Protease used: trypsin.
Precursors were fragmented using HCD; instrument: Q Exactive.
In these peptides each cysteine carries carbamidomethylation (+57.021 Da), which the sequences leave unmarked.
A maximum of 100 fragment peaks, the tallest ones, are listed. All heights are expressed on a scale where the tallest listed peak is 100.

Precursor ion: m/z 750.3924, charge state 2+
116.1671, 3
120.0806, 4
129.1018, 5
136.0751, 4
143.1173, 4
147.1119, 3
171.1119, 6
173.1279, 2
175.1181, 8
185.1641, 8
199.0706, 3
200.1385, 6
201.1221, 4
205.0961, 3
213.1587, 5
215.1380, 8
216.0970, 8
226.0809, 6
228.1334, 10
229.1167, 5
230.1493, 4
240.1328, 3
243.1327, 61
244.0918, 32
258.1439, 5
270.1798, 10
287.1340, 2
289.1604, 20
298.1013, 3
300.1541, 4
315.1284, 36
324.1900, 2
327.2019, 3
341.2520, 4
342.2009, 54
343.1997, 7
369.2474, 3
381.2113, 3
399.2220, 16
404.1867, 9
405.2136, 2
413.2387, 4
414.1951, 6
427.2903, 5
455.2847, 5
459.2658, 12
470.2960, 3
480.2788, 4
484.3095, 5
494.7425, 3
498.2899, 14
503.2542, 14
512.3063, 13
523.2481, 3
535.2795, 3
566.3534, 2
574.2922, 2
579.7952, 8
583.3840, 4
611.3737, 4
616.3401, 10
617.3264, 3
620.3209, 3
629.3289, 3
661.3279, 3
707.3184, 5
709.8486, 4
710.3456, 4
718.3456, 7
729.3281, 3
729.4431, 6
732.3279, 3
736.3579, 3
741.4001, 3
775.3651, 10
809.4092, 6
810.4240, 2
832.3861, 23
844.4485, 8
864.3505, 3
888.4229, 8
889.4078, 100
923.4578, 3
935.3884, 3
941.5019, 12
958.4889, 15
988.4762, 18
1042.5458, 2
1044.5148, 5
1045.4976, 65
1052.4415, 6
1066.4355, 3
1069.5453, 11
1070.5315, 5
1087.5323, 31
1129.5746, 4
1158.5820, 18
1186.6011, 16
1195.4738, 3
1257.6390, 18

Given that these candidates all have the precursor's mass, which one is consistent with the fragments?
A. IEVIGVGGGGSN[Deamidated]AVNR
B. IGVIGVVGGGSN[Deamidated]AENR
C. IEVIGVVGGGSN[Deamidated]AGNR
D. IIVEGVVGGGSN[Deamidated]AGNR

IEVIGVGGGGSN[Deamidated]AVNR, option A.

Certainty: confident, 99%
Peak labels:
  889.4078 y10
  1045.4976 y12
  243.1327 b2
  342.2009 b3
  832.3861 y9
  289.1604 y2
  1257.6390 y14
  1158.5820 y13
  988.4762 y11
  399.2220 internal EVIG
  512.3063 b5
  459.2658 y4
  775.3651 y8
  270.1798 internal VIG
  215.1380 a2
  579.7952 y13²⁺
  175.1181 y1
  185.1641 internal VI-CO
  718.3456 y7
  171.1119 internal IG
  213.1587 internal VI
  427.2903 a4
  229.1167 internal EV
  484.3095 a5
  455.2847 b4
  143.1173 internal IG-CO
  611.3737 b6
  201.1221 internal EV-CO
  369.2474 internal VIGV
  661.3279 y6
  327.2019 internal IGVG
  629.3289 y14²⁺
  494.7425 y11²⁺
  620.3209 y14-H2O²⁺
  523.2481 y12²⁺
  574.2922 y5
  324.1900 b3-H2O